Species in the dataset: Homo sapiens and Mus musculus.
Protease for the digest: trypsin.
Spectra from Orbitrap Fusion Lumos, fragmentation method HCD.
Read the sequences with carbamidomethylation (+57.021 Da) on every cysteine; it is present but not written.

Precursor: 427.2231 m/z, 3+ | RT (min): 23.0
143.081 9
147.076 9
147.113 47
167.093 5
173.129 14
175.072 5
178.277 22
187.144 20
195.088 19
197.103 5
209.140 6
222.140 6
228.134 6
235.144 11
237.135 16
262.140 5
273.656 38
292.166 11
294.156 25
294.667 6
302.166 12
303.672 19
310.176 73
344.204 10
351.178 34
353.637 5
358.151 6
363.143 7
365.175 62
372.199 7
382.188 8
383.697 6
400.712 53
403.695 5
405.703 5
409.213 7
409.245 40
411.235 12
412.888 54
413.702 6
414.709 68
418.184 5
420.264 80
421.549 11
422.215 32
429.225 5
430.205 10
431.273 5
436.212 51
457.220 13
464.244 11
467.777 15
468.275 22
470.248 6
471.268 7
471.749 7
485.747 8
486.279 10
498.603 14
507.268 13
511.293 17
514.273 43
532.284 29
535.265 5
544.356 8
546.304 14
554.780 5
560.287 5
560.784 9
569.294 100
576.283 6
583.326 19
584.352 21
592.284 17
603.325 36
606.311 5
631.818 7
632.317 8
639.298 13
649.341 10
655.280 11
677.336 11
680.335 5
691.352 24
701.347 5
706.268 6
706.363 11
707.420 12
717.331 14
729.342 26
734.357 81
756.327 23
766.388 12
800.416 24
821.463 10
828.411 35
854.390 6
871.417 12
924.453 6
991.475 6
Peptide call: (+43.01)-VGRGTYGHVYK (fair, 80%)
Neutral mass: 1278.647 Da
Peak identities:
ion	m/z
y10^2	569.294
b7	734.357
y2	310.176
b8^2	436.212
y1	147.113
b5	514.273
y3	409.245
y4^2	273.656
y5	603.325
internal GHV	294.156
y4	546.304
b7-17	717.331
internal YGHV	457.220
b8	871.417
y6	766.388
y5^2	302.166
precursor-17^3	421.549
y2-18	292.166
b6	677.336
a7	706.363
a6	649.341
a5	486.279
y2-17^2	147.076
y10-17^2	560.784
b1	143.081
b9^2	485.747
internal GRGT	372.199
y6^2	383.697
y8	924.453
b8-17	854.390
internal YGH	358.151
y10-18^2	560.287